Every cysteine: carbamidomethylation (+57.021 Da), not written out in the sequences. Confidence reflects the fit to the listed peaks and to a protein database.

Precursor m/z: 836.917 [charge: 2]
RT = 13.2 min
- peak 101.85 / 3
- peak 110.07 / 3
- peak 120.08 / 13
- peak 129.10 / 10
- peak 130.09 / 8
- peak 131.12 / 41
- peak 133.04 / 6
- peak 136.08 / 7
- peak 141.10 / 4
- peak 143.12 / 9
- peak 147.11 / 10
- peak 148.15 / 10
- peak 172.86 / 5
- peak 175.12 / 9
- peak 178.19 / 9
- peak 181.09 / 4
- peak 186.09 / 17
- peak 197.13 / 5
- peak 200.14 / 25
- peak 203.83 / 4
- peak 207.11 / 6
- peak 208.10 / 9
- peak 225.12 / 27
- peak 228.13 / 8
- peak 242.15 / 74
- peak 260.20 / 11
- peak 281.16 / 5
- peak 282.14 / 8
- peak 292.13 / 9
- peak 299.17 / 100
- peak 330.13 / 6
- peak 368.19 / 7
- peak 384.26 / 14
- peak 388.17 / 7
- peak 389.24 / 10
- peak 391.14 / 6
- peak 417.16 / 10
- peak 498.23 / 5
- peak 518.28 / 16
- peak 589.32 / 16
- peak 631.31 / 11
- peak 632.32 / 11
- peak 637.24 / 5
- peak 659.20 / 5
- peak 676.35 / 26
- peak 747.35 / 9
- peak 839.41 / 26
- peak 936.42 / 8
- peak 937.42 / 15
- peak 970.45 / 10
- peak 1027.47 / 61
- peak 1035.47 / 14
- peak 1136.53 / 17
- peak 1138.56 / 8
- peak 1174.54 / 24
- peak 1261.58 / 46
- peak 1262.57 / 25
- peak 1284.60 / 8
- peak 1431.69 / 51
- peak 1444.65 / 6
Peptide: LQGISFGMYSAEELK (confident, 99%)
Chemical formula: C75H117N17O24S | Monoisotopic mass: 1671.8178 Da | Precursor neutral mass: 1671.819 Da
Annotation:
ion	m/z
imm. F	120.08
y1-H2O	129.10
y1-NH3	130.09
imm. Y	136.08
y1	147.11
int QG	186.09
b2-NH3	225.12
b2	242.15
y2	260.20
b3-H2O	281.16
b3-NH3	282.14
int SFG	292.13
b3	299.17
int AEE	330.13
y3	389.24
int SAEE	417.16
y4	518.28
y5	589.32
y6	676.35
y7	839.41
y8	970.45
y9	1027.47
y10	1174.54
y11	1261.58
b12	1284.60
y13	1431.69

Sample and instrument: Peptides were generated by digestion with trypsin. Acquired on Orbitrap Fusion Lumos.